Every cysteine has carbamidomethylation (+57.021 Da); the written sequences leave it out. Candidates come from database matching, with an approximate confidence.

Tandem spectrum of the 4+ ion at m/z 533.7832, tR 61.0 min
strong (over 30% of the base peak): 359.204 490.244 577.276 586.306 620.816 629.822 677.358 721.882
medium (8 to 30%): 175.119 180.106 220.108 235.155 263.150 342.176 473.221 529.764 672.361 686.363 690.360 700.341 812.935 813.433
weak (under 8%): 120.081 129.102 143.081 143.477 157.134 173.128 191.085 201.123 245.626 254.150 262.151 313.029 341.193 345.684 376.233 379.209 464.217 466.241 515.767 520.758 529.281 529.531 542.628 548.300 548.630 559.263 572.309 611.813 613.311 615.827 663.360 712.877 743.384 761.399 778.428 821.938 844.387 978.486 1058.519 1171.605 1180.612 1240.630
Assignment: (+26.02)-VHINGCHTLLSLALSMPSR
Est. probability: 85%
Mods: an acetaldehyde adduct on the N-terminus
Taxon: Caenorhabditis elegans
Order taken from the database: V1-H2, N4-G5, C6-H7
Peak annotations:
  173.128 int(LS-CO)
  175.119 y1
  180.106 y3++
  201.123 int(LS)
  235.155 a2
  245.626 y4++
  262.151 y2
  263.150 b2
  341.193 y3-H2O
  342.176 y3-NH3
  345.684 y6++
  359.204 y3
  376.233 b3
  464.217 b8-H2O++
  473.221 b8++
  490.244 y4
  520.758 b9-H2O++
  529.281 y14+++
  529.531 p-NH3++++
  529.764 b9++
  548.300 b15+++
  548.630 b15+++ M+1
  559.263 y5-H2O
  577.276 y5
  586.306 b10++
  620.816 b11-H2O++
  629.822 b11++
  677.358 b12-H2O++
  686.363 b12++
  690.360 y6
  712.877 b13-H2O++
  721.882 b13++
  743.384 y7-H2O
  761.399 y7
  778.428 b14++
  812.935 b15-H2O++
  813.433 b15-NH3++
  821.938 b15++
  844.387 b7
  1058.519 b9
  1171.605 b10
  1240.630 b11-H2O

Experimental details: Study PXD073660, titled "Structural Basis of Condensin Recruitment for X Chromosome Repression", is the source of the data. Organism(s): Caenorhabditis elegans. The sample: treatment: BS3 cross-linking; dose: 0.5 mM BS3; extract: in-gel trypsin digest of cross-linked bands. The proteins were cleaved with trypsin. The spectra were recorded on Orbitrap Ascend.